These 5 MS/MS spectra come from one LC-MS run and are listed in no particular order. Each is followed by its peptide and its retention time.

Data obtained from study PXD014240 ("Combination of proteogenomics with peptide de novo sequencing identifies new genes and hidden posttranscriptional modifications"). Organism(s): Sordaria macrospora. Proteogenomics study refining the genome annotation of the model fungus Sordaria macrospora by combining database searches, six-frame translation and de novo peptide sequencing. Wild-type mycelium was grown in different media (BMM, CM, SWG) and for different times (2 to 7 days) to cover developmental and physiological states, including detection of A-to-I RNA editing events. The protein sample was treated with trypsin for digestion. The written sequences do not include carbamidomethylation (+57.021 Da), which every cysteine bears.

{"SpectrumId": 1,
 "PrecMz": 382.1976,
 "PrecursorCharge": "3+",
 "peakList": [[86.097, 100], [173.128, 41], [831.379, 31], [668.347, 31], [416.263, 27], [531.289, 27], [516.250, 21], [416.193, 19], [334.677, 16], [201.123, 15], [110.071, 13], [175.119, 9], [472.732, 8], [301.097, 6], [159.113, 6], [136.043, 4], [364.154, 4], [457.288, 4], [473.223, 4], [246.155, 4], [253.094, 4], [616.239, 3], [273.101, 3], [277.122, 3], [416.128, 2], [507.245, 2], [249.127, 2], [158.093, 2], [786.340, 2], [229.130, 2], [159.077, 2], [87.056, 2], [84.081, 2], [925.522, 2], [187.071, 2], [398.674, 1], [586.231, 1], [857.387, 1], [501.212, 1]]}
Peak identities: y1 +R 175.119 | y2 +A 246.155 | y4 +GL 416.263 | y5 +D 531.289 | y6 +H 668.347 | y6++ 334.677 | y7 +M(diox) 831.379 | y7++ 416.193 | y8++ +L 472.732 | y9++ +S 516.250 | b2 +IS 201.123 | b7 786.340 | y1-NH3 158.093 | y2-NH3 229.130 | y9-H2O++ 507.245 | a2 173.128 | int LM(diox)-CO 249.127 | int HD 253.094 | int M(diox)H-CO 273.101 | int LM(diox) 277.122 | int M(diox)H 301.097 | int SLM(diox) 364.154 | int SLM(diox)H 501.212 | imm. L/I 86.097 | imm. H 110.071
Potential peptides:
1. ISLM(diox)HDGLAR [strong, 90%]
Elution time: 21.0 minutes

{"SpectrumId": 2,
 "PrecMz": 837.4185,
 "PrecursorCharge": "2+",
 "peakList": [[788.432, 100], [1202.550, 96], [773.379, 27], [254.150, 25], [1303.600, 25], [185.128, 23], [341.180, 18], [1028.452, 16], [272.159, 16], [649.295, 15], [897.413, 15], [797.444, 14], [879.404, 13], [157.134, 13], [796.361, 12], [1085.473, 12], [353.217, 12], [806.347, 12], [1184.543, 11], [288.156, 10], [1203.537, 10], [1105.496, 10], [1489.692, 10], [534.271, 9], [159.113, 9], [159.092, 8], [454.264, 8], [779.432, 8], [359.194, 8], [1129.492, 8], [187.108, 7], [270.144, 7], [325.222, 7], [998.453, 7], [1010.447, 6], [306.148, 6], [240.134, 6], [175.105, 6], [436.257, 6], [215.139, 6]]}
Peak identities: y2 +GV 175.105 | y3 +M 306.148 | y7 806.347 | y10 +GIE 1105.496 | y11 +P 1202.550 | y12 +T 1303.600 | y14 +SV 1489.692 | b2 +IA 185.128 | b3 +S 272.159 | y11-H2O 1184.543 | b3-H2O 254.150 | b4-H2O 353.217 | b5-H2O 454.264 | a2 157.134 | int SV-CO 159.113 | int SV 187.108 | int SVT-H2O 270.144 | int SVT 288.156 | int ASVT 359.194 | int PGIEHD 649.295
Potential peptides:
1. IASVTPGIEHDFTMGV [very strong, 99%]
Elution time: 67.9 minutes

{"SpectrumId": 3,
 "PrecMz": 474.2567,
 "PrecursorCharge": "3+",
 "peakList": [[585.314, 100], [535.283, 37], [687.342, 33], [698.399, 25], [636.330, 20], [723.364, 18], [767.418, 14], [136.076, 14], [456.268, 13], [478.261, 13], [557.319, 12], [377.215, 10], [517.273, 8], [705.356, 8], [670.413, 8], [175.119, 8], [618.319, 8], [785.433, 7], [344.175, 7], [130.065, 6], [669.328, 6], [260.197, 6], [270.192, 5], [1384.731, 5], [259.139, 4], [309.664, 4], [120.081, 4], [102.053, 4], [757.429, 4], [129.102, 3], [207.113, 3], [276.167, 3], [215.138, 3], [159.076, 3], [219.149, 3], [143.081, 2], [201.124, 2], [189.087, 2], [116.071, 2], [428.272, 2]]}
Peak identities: y1 +R 175.119 | y2 +T 276.167 | y3 +T 377.215 | y4 +T 478.261 | y5 +G 535.283 | y6 +T 636.330 | y7 +S 723.364 | b2 +RL 270.192 | b3 +W 456.268 | b4 +E 585.314 | b5 +L 698.399 | b6 +S 785.433 | y2-NH3 259.139 | y5-H2O 517.273 | y6-H2O 618.319 | y6-H2O++ 309.664 | y7-H2O 705.356 | b6-H2O 767.418 | a3 428.272 | a4 557.319 | int TG 159.076 | int ST 189.087 | int LS 201.124
Potential peptides:
1. RLWELSTGTTTR [very strong, 99%]
Elution time: 33.6 minutes

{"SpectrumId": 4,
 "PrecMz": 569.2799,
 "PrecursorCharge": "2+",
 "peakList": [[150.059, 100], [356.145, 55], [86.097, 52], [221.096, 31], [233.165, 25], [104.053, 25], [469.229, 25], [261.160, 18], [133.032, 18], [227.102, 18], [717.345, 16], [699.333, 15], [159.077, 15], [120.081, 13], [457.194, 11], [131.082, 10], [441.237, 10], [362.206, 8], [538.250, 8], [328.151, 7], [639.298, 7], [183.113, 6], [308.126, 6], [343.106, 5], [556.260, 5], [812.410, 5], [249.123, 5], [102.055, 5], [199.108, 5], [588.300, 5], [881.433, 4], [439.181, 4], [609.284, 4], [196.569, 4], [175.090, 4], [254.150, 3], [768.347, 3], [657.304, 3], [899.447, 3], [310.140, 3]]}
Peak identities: y1 +M 150.059 | y2 +A 221.096 | y3 +S 308.126 | b2 +IF 261.160 | b3 +T 362.206 | b5 +PE 588.300 | b6 +E 717.345 | b6-H2O 699.333 | b8-H2O 899.447 | a2 233.165 | int SA-CO 131.082 | int SA 159.077 | int TP 199.108 | int PE 227.102 | int FT 249.123 | int TPE-H2O 310.140 | int TPE 328.151 | int PEE 356.145 | int TPEE 457.194 | int PEEI 469.229 | int PEEIS 556.260 | imm. L/I 86.097 | imm. E 102.055 | imm. M 104.053 | imm. F 120.081
Potential peptides:
1. IFTPEEISAM [very strong, 99%]
Elution time: 74.0 minutes

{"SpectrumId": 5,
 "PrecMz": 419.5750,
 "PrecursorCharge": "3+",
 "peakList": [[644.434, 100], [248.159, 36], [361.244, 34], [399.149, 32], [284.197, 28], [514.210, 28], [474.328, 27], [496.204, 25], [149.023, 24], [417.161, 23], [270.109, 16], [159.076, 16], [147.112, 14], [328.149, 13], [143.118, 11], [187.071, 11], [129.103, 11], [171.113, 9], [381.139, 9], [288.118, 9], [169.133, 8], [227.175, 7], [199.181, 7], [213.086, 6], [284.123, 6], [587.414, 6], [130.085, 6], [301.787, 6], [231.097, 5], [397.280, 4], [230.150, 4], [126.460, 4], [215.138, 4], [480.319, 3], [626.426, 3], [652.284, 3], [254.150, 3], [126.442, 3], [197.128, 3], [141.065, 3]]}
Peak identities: y1 +K 147.112 | y2 +T 248.159 | y3 +L 361.244 | y4 +I 474.328 | y5 +L 587.414 | y6 +G 644.434 | b2 +N(deam)A 187.071 | b3 +T 288.118 | b4 +E 417.161 | b5 +P 514.210 | y1-H2O 129.103 | y1-NH3 130.085 | y2-H2O 230.150 | y6-H2O 626.426 | b3-H2O 270.109 | b4-H2O 399.149 | b5-H2O 496.204 | a2 159.076 | int GL-CO 143.118 | int PV-CO 169.133 | int GL 171.113 | int PV 197.128 | int LI-CO 199.181 | int TE-H2O 213.086 | int LT 215.138 | int LI 227.175 | int TE 231.097 | int PVG 254.150 | int GLI 284.197 | int TEP 328.149 | int GLIL 397.280 | int PVGLI 480.319
Potential peptides:
1. N(deam)ATEPVGLILTK [very strong, 99%]
Elution time: 70.2 minutes